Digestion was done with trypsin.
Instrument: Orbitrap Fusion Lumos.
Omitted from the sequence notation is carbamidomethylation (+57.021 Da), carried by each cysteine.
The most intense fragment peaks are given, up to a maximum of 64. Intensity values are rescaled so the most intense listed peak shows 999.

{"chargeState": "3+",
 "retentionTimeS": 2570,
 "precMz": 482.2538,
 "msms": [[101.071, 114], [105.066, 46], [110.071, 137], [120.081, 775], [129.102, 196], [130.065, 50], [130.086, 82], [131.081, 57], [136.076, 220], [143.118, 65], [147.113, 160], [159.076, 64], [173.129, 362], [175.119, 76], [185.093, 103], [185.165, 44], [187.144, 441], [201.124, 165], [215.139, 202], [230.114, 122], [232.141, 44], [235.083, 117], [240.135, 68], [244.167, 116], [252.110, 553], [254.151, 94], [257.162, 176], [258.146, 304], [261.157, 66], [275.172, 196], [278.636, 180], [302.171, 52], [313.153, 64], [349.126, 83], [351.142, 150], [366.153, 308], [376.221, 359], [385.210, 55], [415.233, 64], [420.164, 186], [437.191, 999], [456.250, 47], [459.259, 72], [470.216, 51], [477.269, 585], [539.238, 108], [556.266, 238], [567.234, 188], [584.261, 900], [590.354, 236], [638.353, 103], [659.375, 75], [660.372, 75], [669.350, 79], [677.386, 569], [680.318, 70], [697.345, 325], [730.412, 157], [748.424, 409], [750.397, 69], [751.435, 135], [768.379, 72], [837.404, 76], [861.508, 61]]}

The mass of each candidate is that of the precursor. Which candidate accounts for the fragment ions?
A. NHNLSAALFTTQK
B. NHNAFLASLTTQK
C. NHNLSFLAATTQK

B = NHNAFLASLTTQK.

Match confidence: 0.90
Fragment matches: 437.191 = b4, 584.261 = b5, 120.081 = imm. F, 477.269 = y4, 677.386 = y6, 252.110 = b2, 187.144 = LT-CO internal, 748.424 = y7, 173.129 = SL-CO internal, 376.221 = y3, 697.345 = b6, 366.153 = b3, 258.146 = y2-NH3, 556.266 = a5, 590.354 = y5, 215.139 = LT internal, 129.102 = y1-H2O, 275.172 = y2, 567.234 = b5-NH3, 420.164 = b4-NH3, 257.162 = y2-H2O, 201.124 = SL internal, 147.113 = y1, 730.412 = y7-H2O, 110.071 = imm. H, 230.114 = TQ internal, 235.083 = b2-NH3, 101.071 = imm. Q, 349.126 = b3-NH3, 130.086 = y1-NH3, 669.350 = a6, 837.404 = b8-H2O, 659.375 = y6-H2O, 459.259 = y4-H2O, 768.379 = b7, 680.318 = b6-NH3, 159.076 = AS internal, 861.508 = y8, 131.081 = AS-CO internal, 302.171 = SLT internal, 470.216 = HNAF internal